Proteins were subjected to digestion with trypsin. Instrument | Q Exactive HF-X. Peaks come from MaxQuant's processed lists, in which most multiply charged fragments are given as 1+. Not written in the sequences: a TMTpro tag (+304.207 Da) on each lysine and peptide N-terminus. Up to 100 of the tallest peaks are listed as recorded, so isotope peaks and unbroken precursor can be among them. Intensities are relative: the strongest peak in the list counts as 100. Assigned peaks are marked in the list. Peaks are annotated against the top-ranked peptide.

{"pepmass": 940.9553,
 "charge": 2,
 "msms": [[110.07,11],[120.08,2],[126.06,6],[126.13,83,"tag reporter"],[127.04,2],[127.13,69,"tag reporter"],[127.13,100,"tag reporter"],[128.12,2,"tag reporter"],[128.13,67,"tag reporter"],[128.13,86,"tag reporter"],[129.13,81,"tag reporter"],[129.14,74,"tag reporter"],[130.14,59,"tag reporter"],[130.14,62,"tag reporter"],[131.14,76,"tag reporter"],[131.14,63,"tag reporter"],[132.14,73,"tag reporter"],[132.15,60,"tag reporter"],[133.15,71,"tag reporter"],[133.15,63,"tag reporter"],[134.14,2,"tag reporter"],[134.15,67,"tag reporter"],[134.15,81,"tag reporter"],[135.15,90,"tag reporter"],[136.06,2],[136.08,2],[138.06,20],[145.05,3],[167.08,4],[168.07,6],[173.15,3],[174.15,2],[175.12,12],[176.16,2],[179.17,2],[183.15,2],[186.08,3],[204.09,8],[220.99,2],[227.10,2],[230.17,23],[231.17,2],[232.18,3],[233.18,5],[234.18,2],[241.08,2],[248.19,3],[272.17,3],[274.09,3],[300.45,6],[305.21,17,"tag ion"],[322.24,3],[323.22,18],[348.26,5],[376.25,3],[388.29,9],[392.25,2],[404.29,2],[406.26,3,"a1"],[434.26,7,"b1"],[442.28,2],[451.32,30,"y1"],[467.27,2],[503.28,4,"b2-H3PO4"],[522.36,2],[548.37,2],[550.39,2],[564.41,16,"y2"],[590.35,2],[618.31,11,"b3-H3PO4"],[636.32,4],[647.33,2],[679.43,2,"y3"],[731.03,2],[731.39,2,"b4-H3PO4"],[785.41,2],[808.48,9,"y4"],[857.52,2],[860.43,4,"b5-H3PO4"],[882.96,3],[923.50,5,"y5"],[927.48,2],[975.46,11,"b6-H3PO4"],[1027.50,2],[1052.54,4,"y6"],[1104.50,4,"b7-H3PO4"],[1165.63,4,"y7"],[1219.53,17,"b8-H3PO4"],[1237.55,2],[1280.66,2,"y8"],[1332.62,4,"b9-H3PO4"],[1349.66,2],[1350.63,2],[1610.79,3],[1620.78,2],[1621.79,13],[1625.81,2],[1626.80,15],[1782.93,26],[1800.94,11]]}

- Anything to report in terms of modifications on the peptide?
  Yes. Reportable: phosphorylation on S2.

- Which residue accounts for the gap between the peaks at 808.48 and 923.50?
  Between the peaks lies a gap of 115.02, matching aspartate (D), for which the residue mass is 115.03.

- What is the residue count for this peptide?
  It contains 10 residues.

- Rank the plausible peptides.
  #1 ES[+79.9663]DIEDEDLK, secure, 99%

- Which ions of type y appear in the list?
  y1, y2, y3, y4, y5, y6, y7 and y8.

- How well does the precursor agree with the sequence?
  Against the calculated m/z of 940.9547, the error is +0.6 ppm.

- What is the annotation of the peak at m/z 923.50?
  m/z 923.50 is due to y5, that is, the last 5 residues (DEDLK), charge 1+.